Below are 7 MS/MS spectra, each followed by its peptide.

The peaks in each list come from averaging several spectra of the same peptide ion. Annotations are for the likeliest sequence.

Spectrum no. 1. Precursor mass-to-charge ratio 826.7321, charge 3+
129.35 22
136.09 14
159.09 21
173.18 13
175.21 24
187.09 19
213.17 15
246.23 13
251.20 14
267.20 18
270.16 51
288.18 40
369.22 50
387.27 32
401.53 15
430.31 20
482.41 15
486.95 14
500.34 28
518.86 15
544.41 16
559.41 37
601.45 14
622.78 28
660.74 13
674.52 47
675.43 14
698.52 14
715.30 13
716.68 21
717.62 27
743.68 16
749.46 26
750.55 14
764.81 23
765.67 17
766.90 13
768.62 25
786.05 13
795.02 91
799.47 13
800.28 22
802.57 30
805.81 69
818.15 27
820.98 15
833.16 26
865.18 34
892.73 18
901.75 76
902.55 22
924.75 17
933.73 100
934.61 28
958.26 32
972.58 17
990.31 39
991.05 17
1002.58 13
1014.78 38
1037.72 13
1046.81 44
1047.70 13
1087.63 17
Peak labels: 175.21: y1; 246.23: y2; 430.31: y4; 559.41: y5; 674.52: y6; 802.57: y7; 518.86: y9++; 865.18: y15++; 933.73: y16++; 990.31: y17++; 1046.81: y18++; 187.09: b2; 288.18: b3; 387.27: b4; 500.34: b5; 1037.72: y18-H2O++; 270.16: b3-H2O; 369.22: b4-H2O; 482.41: b5-H2O; 159.09: a2; 764.81: y13++ or y20+++; 820.98: precursor-H2O+++; 675.43: y6 isotope
Peptide matches:
  DATVLIHEATFEDSM[Oxidation]KDEAIAR - 99%
Elemental formula: C105H168N28O39S
Matched intensity: 43%
Order taken from the database: D1-A2, E8-D13, S14-M15, A19-I20

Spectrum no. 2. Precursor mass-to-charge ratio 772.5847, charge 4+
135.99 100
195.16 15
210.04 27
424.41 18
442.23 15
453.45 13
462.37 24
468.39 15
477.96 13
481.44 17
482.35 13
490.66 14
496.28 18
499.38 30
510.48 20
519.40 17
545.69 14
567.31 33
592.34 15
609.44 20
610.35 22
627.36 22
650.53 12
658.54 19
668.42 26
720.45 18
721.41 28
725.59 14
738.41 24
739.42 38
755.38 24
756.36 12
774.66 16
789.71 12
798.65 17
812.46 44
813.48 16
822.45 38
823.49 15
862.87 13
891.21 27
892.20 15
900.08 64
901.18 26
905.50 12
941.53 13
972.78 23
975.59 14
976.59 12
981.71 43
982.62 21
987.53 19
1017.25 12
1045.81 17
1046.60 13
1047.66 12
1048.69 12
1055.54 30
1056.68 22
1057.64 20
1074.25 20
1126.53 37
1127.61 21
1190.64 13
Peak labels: 442.23: y5; 499.38: y6; 627.36: y7; 755.38: y8; 812.46: y9; 975.59: y10; 1046.60: y11; 1190.64: y13; 900.08: y19++; 981.71: y20++; 1017.25: y21++; 1045.81: y22++; 1074.25: y23++; 496.28: b4; 567.31: b5; 668.42: b6; 739.42: b7; 941.53: b9; 1055.54: b11; 1126.53: b12; 610.35: y7-NH3; 721.41: b7-H2O; 822.45: b8-H2O; 135.99: imm Y; 756.36: y8 isotope; 813.48: y9 isotope; 823.49: b8-H2O isotope; 1056.68: b11 isotope; 1127.61: b12 isotope
Peptide matches:
  DDQHATATTGGAYGQQGHTGSAYGQQGHTGGA - 99%
Elemental formula: C125H183N43O50
Matched intensity: 57%
Taxon: Zea mays
Order taken from the database: D1-H4, G14-T19, G20-S21, H28-A32

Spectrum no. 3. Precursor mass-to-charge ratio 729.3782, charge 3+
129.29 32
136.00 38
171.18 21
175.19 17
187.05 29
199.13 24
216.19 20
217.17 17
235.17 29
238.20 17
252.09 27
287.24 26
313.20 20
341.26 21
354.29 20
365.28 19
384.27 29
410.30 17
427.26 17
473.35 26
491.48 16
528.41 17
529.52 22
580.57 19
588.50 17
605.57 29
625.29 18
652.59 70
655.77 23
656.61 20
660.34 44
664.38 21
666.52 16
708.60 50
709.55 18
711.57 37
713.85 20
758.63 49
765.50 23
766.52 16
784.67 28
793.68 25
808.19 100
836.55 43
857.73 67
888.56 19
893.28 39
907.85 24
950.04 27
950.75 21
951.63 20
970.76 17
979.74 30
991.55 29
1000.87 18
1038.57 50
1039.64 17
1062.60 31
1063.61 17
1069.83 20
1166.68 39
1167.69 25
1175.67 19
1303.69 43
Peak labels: 708.60: y5; 765.50: y6; 836.55: y7; 1038.57: y9; 1166.68: y10; 1303.69: y11; 652.59: y11++; 758.63: y13++; 808.19: y14++; 857.73: y15++; 893.28: y16++; 950.04: y17++; 1000.87: y18++; 187.05: b2; 473.35: b5; 711.57: b14++; 991.55: y18-H2O++; 136.00: imm Y; 709.55: y5 isotope; 1039.64: y9 isotope; 1167.69: y10 isotope
Peptide matches:
  ADTNAVVVLHQSDAGEYLRK - 99%
Elemental formula: C94H152N28O32
Matched intensity: 47%
Order taken from the database: A1-D2, V8-L9, S12-D13, E16-K20

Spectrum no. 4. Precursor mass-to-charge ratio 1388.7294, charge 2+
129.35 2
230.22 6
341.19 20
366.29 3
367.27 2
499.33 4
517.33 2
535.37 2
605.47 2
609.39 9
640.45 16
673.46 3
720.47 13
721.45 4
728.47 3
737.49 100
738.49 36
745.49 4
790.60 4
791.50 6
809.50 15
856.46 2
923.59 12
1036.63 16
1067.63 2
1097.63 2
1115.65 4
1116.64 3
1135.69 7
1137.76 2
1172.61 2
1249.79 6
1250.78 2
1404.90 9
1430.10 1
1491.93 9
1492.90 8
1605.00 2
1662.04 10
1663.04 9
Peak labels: 640.45: y7; 737.49: y8; 923.59: y10; 1036.63: y11; 1135.69: y12; 1404.90: y15; 1491.93: y16; 1605.00: y17; 1662.04: y18; 745.49: b7; 1115.65: b10; 1172.61: b11; 129.35: y1-H2O; 720.47: y8-NH3; 790.60: y9-H2O; 791.50: y9-NH3; 728.47: b7-NH3; 856.46: b8-H2O; 1097.63: b10-H2O; 721.45: y8-NH3 isotope; 738.49: y8 isotope; 1116.64: b10 isotope; 1492.90: y16 isotope; 1663.04: y18 isotope
Peptide matches:
  FAPDQSVEQLGLSGVLVLDAPPNGPAGK - 90%
Elemental formula: C124H198N32O40
Matched intensity: 78%
Order taken from the database: F1-V7, E8-L10, G14-L16, D19-A20, P22-K28

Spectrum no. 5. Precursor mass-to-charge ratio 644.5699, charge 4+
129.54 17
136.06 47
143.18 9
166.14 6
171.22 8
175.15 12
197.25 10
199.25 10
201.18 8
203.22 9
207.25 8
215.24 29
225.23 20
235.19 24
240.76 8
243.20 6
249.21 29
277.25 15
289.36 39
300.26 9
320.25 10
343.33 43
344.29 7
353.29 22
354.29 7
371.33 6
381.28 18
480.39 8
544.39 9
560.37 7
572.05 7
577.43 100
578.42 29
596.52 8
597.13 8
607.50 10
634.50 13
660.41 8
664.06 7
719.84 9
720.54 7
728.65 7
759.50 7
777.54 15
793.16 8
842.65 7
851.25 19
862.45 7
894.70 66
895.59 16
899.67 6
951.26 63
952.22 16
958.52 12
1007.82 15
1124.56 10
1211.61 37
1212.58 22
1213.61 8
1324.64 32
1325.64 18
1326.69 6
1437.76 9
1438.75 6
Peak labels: 175.15: y1; 343.33: y3; 240.76: y4++; 577.43: y5; 289.36: y5++; 719.84: y13++; 851.25: y15++; 894.70: y16++; 951.26: y17++; 634.50: y17+++; 1007.82: y18++; 759.50: y20+++; 243.20: b2; 300.26: b3; 560.37: y5-NH3; 225.23: b2-H2O; 381.28: b4-H2O; 544.39: b5-H2O; 215.24: a2; 371.33: a4; 480.39: y4 or y13+++; 777.54: y14++ or b21+++; 136.06: imm Y; 578.42: y5 isotope
Peptide matches:
  ELGVYLLSFDRPGYGESDPHPAR - 99%
Elemental formula: C116H171N31O36
Matched intensity: 55%
Order taken from the database: E1-L2, V4-Y5, F9-D10, R11-D18, P21-A22

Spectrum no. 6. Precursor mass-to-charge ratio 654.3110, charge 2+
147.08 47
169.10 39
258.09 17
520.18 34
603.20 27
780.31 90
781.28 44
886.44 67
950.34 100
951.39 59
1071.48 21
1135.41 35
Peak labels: 147.08: y1; 520.18: y4; 780.31: y6; 950.34: y8; 1135.41: y10; 258.09: y2-H2O; 781.28: y6 isotope; 951.39: y8 isotope
Peptide matches:
  ATGQGIIM[Oxidation]DEEK - 90%
Elemental formula: C53H90N14O22S
Matched intensity: 74%
Order taken from the database: A1-T2, G3-Q4, G5-I6, I7-M8, D9-E11

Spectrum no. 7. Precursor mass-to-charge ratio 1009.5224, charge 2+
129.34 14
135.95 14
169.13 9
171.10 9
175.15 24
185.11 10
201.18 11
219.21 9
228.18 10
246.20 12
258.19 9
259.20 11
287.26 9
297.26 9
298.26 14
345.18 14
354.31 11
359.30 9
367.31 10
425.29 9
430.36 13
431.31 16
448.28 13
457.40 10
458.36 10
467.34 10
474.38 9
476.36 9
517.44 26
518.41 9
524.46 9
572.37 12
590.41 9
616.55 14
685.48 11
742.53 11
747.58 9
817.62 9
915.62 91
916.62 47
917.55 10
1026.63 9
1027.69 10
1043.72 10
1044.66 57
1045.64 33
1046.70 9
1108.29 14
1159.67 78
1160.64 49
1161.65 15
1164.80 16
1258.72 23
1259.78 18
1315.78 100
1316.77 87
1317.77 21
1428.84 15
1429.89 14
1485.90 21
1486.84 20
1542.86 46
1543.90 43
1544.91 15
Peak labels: 175.15: y1; 246.20: y2; 359.30: y3; 430.36: y4; 517.44: y5; 616.55: y6; 747.58: y7; 915.62: y9; 1044.66: y10; 1159.67: y11; 1258.72: y12; 1315.78: y13; 1428.84: y14; 1485.90: y15; 1542.86: y16; 219.21: b2; 476.36: b5; 590.41: b7; 228.18: y2-H2O; 1026.63: y10-H2O; 201.18: b2-H2O; 345.18: b4-H2O; 572.37: b7-H2O; 685.48: b8-H2O; 742.53: b9-H2O; 448.28: a5; 518.41: y5 isotope; 916.62: y9 isotope; 1045.64: y10 isotope; 1160.64: y11 isotope; 1259.78: y12 isotope; 1316.77: y13 isotope; 1429.89: y14 isotope; 1486.84: y15 isotope; 1543.90: y16 isotope
Peptide matches:
  AFSGLGGLGVDEPAMVSALAR - 99%
Elemental formula: C88H144N24O28S
Matched intensity: 75%
Order taken from the database: A1-F2, S3-L5, P13-A14

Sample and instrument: Sample species: Zea mays. The fragments were produced by HCD. The fragment scans are low resolution (about ±0.5 m/z).